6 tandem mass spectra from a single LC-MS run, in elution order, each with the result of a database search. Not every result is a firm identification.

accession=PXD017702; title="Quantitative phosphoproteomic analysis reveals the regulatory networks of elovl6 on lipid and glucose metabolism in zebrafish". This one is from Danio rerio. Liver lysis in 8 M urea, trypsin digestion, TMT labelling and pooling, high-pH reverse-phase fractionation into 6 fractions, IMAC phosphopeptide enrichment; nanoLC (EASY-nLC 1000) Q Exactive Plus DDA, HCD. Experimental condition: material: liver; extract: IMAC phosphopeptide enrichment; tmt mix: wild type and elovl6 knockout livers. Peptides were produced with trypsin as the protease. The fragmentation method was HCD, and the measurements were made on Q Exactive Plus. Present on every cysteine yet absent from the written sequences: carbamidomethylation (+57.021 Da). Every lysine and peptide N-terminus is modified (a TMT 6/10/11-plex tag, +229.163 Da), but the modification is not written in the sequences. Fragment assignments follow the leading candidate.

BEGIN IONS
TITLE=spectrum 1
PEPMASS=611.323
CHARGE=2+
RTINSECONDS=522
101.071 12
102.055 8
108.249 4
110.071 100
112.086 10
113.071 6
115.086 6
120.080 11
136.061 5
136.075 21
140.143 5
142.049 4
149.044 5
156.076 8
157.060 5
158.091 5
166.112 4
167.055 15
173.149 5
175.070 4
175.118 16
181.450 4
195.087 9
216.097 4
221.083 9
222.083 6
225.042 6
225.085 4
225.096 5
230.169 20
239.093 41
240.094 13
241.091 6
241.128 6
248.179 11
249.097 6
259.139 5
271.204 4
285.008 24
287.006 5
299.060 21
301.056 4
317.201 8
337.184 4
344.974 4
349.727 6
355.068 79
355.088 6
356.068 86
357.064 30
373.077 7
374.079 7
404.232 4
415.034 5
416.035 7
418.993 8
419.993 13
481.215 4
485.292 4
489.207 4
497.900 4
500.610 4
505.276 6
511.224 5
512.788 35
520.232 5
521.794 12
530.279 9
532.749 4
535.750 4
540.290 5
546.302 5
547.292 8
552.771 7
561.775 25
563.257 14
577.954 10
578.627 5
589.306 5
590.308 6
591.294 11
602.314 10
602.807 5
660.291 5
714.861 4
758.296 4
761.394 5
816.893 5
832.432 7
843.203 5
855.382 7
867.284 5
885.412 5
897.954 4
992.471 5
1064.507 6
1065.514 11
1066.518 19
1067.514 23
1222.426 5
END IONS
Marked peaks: 230.169 -> cleaved tag, 175.118 -> y1, 112.086 -> imm. R-NH3, 602.314 -> precursor-H2O++, 317.201 -> b1, 832.432 -> b8, 505.276 -> b3, 259.139 -> y2-NH3, 158.091 -> y1-NH3, 761.394 -> b7, 602.807 -> precursor-NH3++, 404.232 -> b2
Putative IDs: {"SSTAAGGANTR": 0.75}

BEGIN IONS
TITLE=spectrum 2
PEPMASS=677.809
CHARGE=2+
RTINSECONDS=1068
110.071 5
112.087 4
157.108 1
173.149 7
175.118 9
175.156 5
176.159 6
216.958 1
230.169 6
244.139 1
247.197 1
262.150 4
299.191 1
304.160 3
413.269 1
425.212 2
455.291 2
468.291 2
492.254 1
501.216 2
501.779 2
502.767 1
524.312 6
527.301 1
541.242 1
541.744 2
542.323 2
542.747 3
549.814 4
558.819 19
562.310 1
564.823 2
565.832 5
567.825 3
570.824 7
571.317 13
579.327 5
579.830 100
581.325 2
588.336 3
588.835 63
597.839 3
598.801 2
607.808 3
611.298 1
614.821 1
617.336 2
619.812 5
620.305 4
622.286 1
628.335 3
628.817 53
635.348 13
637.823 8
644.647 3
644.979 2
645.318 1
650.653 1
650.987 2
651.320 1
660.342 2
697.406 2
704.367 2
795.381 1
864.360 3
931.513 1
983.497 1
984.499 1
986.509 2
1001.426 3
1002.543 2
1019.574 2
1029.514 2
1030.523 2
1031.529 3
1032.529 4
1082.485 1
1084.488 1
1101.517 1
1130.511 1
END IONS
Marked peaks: 628.817 -> precursor-H3PO4++, 635.348 -> y5, 175.118 -> y1, 230.169 -> cleaved tag, 262.150 -> y2, 112.087 -> imm. R-NH3, 425.212 -> y3, 704.367 -> y6-H3PO4, 455.291 -> b2-H3PO4, 617.336 -> y5-H2O, 622.286 -> b3-H3PO4, 244.139 -> y2-H2O, 157.108 -> y1-H2O
Putative IDs: {"S[Phospho]RS[Phospho]PLYSR": 0.75}

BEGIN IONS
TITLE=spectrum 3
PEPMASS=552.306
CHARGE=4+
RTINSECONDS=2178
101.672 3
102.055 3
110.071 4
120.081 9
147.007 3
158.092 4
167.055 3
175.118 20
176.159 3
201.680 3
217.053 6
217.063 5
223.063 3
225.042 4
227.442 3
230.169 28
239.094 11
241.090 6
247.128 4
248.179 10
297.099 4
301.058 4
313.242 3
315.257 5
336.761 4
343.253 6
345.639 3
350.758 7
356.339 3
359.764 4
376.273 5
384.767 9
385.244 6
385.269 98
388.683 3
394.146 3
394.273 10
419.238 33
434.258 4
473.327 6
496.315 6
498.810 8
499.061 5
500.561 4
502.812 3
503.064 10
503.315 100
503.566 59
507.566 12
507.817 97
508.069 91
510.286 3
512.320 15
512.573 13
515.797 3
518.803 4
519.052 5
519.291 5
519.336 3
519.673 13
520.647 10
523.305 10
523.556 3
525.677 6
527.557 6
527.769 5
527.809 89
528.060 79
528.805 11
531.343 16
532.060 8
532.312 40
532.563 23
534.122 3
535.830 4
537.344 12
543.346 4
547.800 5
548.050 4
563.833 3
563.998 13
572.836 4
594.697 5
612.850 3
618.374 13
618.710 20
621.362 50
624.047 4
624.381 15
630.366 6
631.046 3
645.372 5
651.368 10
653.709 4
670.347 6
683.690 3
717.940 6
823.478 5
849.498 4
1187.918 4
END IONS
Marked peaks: 385.269 -> b3-H3PO4++, 527.809 -> precursor-H3PO4++++, 528.060 -> precursor-H3PO4++++ isotope, 621.362 -> y9-H3PO4++, 419.238 -> y3, 230.169 -> cleaved tag, 175.118 -> y1, 120.081 -> imm. F, 350.758 -> b2++, 670.347 -> y9++, 343.253 -> b1, 547.800 -> precursor-H2O++++, 315.257 -> a1, 548.050 -> precursor-NH3++++, 434.258 -> b3++, 572.836 -> y8-H3PO4++, 849.498 -> b3-H2O, 158.092 -> y1-NH3, 102.055 -> imm. E
Putative IDs: {"IKS[Phospho]PEGIKS[Phospho]PFR": 0.30}

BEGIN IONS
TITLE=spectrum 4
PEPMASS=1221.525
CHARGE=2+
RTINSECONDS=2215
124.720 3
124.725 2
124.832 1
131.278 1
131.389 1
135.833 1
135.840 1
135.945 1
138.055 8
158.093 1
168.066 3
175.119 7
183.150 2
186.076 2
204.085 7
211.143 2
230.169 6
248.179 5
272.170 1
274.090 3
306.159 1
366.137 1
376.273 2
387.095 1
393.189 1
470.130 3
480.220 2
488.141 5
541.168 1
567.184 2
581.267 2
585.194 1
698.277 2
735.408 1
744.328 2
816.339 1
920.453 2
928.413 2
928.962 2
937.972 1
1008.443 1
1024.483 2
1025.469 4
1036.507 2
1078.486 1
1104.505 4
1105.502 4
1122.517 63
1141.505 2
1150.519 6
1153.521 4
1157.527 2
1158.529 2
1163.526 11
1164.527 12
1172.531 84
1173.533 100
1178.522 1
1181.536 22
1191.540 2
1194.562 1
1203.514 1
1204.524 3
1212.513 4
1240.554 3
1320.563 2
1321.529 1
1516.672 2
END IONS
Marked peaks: no ion series assigned
Putative IDs: unknown

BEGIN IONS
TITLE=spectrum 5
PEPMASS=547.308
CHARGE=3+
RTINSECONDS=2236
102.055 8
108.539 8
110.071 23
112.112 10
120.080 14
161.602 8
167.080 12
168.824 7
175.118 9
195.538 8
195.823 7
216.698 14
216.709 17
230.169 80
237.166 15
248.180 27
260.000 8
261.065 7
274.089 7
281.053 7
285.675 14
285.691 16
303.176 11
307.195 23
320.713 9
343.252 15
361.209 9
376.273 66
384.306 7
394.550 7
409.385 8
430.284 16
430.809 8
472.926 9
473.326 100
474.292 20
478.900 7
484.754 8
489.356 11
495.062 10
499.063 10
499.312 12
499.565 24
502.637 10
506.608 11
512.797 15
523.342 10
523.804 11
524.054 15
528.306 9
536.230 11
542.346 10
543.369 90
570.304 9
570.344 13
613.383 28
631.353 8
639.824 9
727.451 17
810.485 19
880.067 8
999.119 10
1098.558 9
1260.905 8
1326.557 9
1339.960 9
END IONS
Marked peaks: 473.326 -> y2, 543.369 -> b3, 230.169 -> cleaved tag, 376.273 -> y1, 613.383 -> y4-H3PO4, 307.195 -> y4-H3PO4++, 810.485 -> b6-H2O, 727.451 -> b5, 430.284 -> b2, 343.252 -> b1, 237.166 -> y2++, 542.346 -> y3-H3PO4
Putative IDs: {"ISLPSTTAS[Phospho]PK": 0.90}

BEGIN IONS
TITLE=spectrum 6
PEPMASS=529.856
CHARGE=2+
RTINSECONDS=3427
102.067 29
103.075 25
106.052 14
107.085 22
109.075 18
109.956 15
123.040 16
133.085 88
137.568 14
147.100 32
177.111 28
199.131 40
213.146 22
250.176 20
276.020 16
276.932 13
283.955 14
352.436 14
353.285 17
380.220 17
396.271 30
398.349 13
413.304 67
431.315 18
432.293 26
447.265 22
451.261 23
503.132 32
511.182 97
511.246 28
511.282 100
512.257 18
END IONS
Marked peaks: no ion series assigned
Putative IDs: not identified